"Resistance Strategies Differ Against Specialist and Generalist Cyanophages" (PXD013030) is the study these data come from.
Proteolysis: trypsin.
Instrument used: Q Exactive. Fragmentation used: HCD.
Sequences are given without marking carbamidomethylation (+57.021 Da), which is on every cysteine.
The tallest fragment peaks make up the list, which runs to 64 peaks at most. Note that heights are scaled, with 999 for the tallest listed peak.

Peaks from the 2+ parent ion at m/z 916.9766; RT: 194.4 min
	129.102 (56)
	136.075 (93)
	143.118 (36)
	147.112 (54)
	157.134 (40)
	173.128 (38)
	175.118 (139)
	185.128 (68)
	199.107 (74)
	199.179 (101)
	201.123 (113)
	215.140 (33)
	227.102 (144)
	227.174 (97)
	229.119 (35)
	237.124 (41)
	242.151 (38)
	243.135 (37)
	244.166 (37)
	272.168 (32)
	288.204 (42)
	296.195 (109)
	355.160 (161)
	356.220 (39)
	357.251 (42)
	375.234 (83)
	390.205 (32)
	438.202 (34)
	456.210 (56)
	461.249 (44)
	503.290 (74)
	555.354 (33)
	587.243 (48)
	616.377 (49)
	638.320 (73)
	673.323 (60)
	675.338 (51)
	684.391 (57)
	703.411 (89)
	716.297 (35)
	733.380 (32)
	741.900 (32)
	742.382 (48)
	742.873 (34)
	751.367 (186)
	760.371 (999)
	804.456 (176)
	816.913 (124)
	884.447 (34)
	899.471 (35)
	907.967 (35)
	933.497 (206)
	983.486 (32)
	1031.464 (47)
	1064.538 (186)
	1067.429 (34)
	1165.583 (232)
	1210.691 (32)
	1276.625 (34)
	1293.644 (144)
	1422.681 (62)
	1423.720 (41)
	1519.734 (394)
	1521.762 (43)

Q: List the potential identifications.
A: LSIPEQTMETSLQSLR
Confidence: 99%

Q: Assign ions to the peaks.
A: 173.128 is a2, 175.118 is y1, 199.107 is int. PE-CO, 201.123 is b2, 227.102 is int. PE, 242.151 is int. LQ, 288.204 is y2, 296.195 is b3-H2O, 355.160 is int. PEQ, 375.234 is y3, 456.210 is int. PEQT, 503.290 is y4, 587.243 is int. PEQTM, 616.377 is y5, 638.320 is y11-H2O++, 703.411 is y6, 751.367 is y13-H2O++, 760.371 is y13++, 804.456 is y7, 816.913 is y14++, 907.967 is precursor-H2O++, 933.497 is y8, 1064.538 is y9, 1165.583 is y10, 1276.625 is y11-NH3, 1293.644 is y11, 1422.681 is y12, 1519.734 is y13

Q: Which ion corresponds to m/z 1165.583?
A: Assignment for m/z 1165.583: y10, i.e. the last 10 residues (TMETSLQSLR), charge 1+.

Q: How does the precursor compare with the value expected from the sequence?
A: m/z (calc) = 916.9748; error = +2.0 ppm.

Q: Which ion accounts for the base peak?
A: That's y13++ at m/z 760.371, in other words the last 13 residues (PEQTMETSLQSLR), charge 2+.